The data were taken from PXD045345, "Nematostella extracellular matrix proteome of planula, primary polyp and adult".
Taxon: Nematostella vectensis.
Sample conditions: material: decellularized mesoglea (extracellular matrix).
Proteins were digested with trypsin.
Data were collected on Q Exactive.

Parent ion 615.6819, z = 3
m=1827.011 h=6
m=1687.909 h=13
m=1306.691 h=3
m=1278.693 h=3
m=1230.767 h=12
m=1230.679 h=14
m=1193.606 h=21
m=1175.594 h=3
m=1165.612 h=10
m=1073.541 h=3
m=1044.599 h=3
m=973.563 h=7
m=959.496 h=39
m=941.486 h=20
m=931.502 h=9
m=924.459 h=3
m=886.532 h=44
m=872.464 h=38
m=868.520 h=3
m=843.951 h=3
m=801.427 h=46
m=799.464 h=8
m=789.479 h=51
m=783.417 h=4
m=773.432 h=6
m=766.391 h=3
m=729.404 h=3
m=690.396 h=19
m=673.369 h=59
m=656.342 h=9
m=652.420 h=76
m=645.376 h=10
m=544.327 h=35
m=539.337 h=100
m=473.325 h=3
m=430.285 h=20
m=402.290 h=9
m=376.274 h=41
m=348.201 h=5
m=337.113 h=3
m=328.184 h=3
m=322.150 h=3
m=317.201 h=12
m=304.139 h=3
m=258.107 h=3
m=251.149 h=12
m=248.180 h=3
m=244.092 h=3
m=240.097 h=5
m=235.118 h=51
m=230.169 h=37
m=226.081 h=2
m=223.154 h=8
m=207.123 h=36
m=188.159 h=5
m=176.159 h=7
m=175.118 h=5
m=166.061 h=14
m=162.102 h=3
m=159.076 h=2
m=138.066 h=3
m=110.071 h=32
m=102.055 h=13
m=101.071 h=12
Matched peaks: {"376.274": "y1", "539.337": "y2", "652.420": "y3", "789.479": "y4", "886.532": "y5", "973.563": "y6", "1044.599": "y7", "317.201": "b1", "430.285": "b2", "544.327": "b3", "673.369": "b4", "801.427": "b5", "872.464": "b6", "959.496": "b7", "1193.606": "b9", "1306.691": "b10", "656.342": "b4-NH3", "783.417": "b5-H2O", "941.486": "b7-H2O", "1175.594": "b9-H2O", "402.290": "a2", "645.376": "a4", "773.432": "a5", "931.502": "a7", "1165.612": "a9", "1278.693": "a10", "159.076": "internal AS", "207.123": "internal PH-CO", "223.154": "internal HL-CO", "226.081": "internal NE-H2O", "235.118": "internal PH", "240.097": "internal EQ-H2O", "244.092": "internal NE", "251.149": "internal HL", "258.107": "internal EQ", "304.139": "internal SPH-H2O", "322.150": "internal SPH", "348.201": "internal PHL", "101.071": "Imm-Q", "102.055": "Imm-E", "110.071": "Imm-H", "230.169": "intact tag"}
Ranked matches:
* (tmt)-SINEQASPHLYK(tmt), probability 0.99
PTMs: a TMT 6/10/11-plex tag on the N-terminus and a TMT 6/10/11-plex tag on K12; Elemental formula: C77[13C]8H135N19[15N]2O24; Monoisotopic mass: 1844.0198 Da; Precursor error: +2.2 ppm; Cleavages seen: 11 of 11; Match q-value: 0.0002; From protein: Uncharacterized protein (NEMVEDRAFT_v1g177208, A7RFL9); Protein positions: 266-277; Organism: Nematostella vectensis; Precursor neutral mass: 1844.024 Da